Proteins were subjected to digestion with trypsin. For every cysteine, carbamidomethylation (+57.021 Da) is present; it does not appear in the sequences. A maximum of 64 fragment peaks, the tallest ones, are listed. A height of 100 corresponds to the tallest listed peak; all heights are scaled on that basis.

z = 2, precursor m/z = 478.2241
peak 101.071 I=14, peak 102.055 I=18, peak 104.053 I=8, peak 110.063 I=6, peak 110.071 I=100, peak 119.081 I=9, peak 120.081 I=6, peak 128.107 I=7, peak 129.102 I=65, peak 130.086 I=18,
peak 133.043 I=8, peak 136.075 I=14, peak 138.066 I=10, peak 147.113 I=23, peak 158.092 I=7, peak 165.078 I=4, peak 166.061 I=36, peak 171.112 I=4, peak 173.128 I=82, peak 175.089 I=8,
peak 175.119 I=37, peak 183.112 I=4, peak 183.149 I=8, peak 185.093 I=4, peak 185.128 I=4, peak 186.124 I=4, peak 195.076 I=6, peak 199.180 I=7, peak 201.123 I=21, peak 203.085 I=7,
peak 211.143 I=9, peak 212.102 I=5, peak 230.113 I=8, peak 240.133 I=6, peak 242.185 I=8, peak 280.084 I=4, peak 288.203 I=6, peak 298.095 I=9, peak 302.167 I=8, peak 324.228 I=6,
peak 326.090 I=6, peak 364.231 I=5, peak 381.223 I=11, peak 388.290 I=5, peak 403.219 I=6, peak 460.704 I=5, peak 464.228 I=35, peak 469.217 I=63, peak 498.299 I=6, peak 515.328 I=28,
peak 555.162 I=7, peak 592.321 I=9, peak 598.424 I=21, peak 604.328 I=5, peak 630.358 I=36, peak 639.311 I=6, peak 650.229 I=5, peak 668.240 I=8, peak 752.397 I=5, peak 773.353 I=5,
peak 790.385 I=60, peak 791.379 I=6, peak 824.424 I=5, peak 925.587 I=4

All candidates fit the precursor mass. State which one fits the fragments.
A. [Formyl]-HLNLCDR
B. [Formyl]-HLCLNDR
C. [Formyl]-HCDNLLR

Choose C, [Formyl]-HCDNLLR.

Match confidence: 0.90
Labelled peaks: {"175.119": "y1", "288.203": "y2", "515.328": "y4", "630.358": "y5", "790.385": "y6", "166.061": "b1", "326.090": "b2", "555.162": "b4", "668.240": "b5", "158.092": "y1-17", "498.299": "y4-17", "773.353": "y6-17", "650.229": "b5-18", "138.066": "a1", "298.095": "a2", "469.217": "parent-18(2+)", "110.071": "immonium H", "133.043": "immonium C(cam)"}